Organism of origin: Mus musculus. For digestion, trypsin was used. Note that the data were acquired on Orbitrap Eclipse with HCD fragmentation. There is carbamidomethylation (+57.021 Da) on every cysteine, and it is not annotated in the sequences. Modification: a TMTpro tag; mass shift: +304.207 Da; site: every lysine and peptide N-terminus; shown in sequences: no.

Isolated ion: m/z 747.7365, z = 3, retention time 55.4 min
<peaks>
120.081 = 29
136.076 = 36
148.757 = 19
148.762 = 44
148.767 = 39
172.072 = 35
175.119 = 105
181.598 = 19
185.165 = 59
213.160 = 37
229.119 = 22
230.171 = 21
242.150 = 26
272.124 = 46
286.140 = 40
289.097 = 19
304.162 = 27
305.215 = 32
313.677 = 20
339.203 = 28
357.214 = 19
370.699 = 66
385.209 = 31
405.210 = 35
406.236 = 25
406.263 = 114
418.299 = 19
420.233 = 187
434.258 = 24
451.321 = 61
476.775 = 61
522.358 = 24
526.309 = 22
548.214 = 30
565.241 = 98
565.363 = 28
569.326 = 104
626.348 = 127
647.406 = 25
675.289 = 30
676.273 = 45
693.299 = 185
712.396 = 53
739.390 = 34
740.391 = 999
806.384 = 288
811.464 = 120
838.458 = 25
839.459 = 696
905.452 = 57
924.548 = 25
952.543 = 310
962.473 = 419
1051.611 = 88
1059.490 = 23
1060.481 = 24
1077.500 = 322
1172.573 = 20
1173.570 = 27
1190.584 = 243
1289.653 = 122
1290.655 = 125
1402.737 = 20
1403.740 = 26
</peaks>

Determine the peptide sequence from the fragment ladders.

Neutral mass 2240.188 Da (precursor m/z 747.7365, 3+).

For the y series, read from the C-terminus and start from water plus a proton (19.018):
y1 175.119: +156.101 = R
y2 304.162: +129.043 = E
y3 405.210: +101.048 = T
y4 565.241: +160.031 = C(+57.02)
y5 693.299: +128.058 = Q
y6 806.384: +113.085 = L/I
y7 905.452: +99.068 = V
y8 962.473: +57.021 = G
y9 1077.500: +115.027 = D
y10 1190.584: +113.084 = L/I
y11 1289.653: +99.069 = V
y12 1402.737: +113.084 = L/I
Delta mass, final y ion to intact peptide (MH+): 838.46 = an unresolved gap

From the N-terminus, the b series, with one proton (1.007) as its origin:
b1 406.263: +405.256 = T with the terminal +304.21
b2 569.326: +163.063 = Y
b3 626.348: +57.022 = G
b4 740.391: +114.043 = N
b5 839.459: +99.068 = V
b6 952.543: +113.084 = L/I
b7 1051.611: +99.068 = V

With a calculated mass of 2240.180 Da, TYGNVLVLDGVIQCTER is the matched peptide. The ladders do not distinguish L from I.

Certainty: 99%
Matched peaks:
  136.076 immonium Y
  172.072 GN internal
  175.119 y1
  185.165 VL-CO internal
  213.160 VL internal
  229.119 LD internal
  242.150 IQ internal
  272.124 DGV internal
  286.140 LDG internal
  289.097 QC internal
  304.162 y2
  305.215 tag ion
  385.209 VLDG internal
  405.210 y3
  406.263 b1
  548.214 y4-NH3
  565.241 y4
  569.326 b2
  626.348 b3
  675.289 y5-H2O
  676.273 y5-NH3
  693.299 y5
  712.396 a4
  740.391 b4
  806.384 y6
  811.464 a5
  839.459 b5
  905.452 y7
  924.548 a6
  952.543 b6
  962.473 y8
  1051.611 b7
  1059.490 y9-H2O
  1060.481 y9-NH3
  1077.500 y9
  1172.573 y10-H2O
  1173.570 y10-H2O 13C
  1190.584 y10
  1289.653 y11
  1290.655 y11 13C
  1402.737 y12
  1403.740 y12 13C